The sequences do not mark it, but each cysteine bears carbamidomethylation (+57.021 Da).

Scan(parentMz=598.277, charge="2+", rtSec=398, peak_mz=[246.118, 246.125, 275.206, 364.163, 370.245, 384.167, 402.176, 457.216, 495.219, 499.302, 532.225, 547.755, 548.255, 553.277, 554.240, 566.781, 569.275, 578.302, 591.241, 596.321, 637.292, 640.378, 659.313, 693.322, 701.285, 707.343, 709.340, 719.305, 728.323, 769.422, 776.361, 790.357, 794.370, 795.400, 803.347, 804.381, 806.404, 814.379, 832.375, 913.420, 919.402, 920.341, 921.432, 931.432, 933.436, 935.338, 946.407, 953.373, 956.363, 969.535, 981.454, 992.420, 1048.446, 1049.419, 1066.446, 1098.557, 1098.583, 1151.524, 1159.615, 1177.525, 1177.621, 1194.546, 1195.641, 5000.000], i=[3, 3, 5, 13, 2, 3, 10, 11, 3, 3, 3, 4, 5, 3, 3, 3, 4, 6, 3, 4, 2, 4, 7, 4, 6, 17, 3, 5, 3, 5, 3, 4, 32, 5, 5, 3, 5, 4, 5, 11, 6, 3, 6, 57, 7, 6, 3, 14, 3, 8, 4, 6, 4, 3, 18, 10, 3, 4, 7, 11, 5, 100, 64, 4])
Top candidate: TYHSETLCGK
Confidence: 0.99
Calculated mass: 1194.5339 Da | Share of listed intensity explained: 34% | Backbone bonds with an ion: 9 of 9 | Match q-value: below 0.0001 | Order taken from the database: none
Peak annotations:
- y8, 931.432
- y7, 794.370
- y6, 707.343
- y3, 364.163
- y8-18, 913.420
- y8-18^2, 457.216
- b3, 402.176
- b6-18, 701.285
- y5, 578.302
- b8, 992.420
- b6, 719.305
- b7, 832.375
- b7-18, 814.379
- y9^2, 547.755
- y7-18, 776.361
- b3-18, 384.167
- b9, 1049.419

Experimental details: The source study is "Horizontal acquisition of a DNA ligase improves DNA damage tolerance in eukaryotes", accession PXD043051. The origin of the sample is Adineta vaga. Sample details: material: whole animal soluble protein extract. Protein digestion was performed with trypsin. MS instrument: timsTOF Pro.